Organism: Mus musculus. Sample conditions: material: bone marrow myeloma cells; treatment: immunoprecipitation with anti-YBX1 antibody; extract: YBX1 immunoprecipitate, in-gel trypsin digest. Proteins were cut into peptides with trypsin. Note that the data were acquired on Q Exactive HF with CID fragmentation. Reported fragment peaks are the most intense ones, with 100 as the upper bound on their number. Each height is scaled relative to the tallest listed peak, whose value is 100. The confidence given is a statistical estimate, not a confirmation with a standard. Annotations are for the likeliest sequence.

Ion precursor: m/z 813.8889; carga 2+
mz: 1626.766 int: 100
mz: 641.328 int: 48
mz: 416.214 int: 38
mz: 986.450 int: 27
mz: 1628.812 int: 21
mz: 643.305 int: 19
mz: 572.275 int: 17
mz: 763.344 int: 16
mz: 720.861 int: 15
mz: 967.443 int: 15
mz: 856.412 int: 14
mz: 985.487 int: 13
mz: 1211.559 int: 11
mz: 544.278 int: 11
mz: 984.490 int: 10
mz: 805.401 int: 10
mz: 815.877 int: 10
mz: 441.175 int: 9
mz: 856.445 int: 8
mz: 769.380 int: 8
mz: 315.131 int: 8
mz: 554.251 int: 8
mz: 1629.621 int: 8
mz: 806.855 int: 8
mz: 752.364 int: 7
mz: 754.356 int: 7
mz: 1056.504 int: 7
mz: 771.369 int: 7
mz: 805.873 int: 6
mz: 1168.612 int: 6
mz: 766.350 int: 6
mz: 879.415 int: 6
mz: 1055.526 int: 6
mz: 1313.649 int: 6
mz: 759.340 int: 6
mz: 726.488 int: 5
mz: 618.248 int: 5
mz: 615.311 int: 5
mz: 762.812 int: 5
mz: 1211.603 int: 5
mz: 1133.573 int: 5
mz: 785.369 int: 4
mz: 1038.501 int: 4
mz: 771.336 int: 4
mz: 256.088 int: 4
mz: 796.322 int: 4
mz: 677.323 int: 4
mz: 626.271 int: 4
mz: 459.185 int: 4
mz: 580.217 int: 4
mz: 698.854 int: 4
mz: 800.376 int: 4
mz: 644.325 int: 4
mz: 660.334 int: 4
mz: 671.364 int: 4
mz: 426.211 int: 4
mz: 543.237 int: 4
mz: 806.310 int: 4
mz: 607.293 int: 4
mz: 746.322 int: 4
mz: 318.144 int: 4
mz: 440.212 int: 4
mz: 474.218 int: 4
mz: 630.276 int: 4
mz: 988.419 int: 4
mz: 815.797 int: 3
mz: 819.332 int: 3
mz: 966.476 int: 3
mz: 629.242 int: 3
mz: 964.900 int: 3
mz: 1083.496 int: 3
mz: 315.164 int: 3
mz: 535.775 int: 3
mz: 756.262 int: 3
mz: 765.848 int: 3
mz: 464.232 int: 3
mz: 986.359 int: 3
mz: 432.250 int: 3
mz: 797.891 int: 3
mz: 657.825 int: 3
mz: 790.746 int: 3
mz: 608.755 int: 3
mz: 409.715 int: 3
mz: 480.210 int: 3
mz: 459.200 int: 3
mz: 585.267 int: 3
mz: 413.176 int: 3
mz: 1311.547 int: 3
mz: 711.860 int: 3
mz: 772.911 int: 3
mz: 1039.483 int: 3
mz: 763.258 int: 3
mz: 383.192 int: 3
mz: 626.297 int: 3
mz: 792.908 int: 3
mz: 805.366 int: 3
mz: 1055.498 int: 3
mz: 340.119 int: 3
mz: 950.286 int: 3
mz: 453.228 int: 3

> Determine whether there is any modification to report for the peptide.
Modifications to report: none.

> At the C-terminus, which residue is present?
The residue is lysine (K).

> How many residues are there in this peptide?
16 residues long.

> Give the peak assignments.
416.214 y_4, 544.278 y_5 +Q, 641.328 y_6 +P, 769.380 y_7 +Q, 856.412 y_8 +S, 984.490 y_9 +Q, 1055.498 y_10 +A, 1168.612 y_11 +L, 720.861 y_14^2 +QGS, 785.369 y_15^2 +E, 315.131 b_3 +GEQ, 459.185 b_5 +GS, 572.275 b_6 +L, 643.305 b_7 +A, 771.369 b_8 +Q, 986.450 b_10 +SQ, 1083.496 b_11 +P, 1211.559 b_12 +Q, 752.364 y_7-NH3, 966.476 y_9-H2O, 967.443 y_9-NH3, 1038.501 y_10-NH3, 711.860 y_14-H2O^2, 441.175 b_5-H2O, 554.251 b_6-H2O, 626.271 b_7-NH3, 615.311 a_7, 805.366 precursor-NH3^2, 1626.766 precursor

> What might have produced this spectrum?
GEQGSLAQSQPQPGDK
Probability: 0.99

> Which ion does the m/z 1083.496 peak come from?
The peak at m/z 1083.496 is the ion b_11, which here means the first 11 residues (GEQGSLAQSQP), charge 1+.